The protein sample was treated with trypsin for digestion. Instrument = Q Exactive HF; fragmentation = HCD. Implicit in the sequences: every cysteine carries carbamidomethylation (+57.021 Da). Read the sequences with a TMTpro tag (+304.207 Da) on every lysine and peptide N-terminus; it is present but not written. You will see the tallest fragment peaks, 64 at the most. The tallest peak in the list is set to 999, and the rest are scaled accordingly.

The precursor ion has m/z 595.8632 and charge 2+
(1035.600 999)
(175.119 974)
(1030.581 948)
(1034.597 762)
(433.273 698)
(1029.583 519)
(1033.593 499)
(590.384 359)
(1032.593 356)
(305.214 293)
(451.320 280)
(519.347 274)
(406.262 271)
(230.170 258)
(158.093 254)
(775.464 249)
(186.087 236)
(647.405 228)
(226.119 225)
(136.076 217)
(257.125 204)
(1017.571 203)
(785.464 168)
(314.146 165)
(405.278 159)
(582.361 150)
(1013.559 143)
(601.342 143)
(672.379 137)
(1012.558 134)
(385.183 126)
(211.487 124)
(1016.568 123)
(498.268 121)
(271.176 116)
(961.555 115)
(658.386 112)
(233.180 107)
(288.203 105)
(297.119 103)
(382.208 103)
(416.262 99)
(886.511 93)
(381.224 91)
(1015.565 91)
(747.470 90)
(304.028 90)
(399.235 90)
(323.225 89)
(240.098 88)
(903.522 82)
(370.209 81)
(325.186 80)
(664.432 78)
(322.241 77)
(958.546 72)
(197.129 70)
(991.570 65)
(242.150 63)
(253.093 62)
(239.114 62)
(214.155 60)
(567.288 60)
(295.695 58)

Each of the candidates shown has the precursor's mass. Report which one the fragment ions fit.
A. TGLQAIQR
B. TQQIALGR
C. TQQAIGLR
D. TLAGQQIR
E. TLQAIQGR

D = TLAGQQIR. Ion matches (b and y): 5 for A, 5 for B, 5 for C, 12 for D and 6 for E.

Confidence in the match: very high, 99%
Peak assignments:
  175.119 y1
  590.384 b3
  305.214 intact tag
  519.347 b2
  406.262 b1
  158.093 y1-17
  775.464 b5
  647.405 b4
  257.125 int(AGQ)
  785.464 y7
  314.146 int(GQQ)
  601.342 y5
  672.379 y6
  385.183 int(AGQQ)
  271.176 y2-17
  288.203 y2
  416.262 y3
  747.470 a5
  399.235 y3-17
  903.522 b6
  370.209 int(QQI)
  242.150 int(LAG)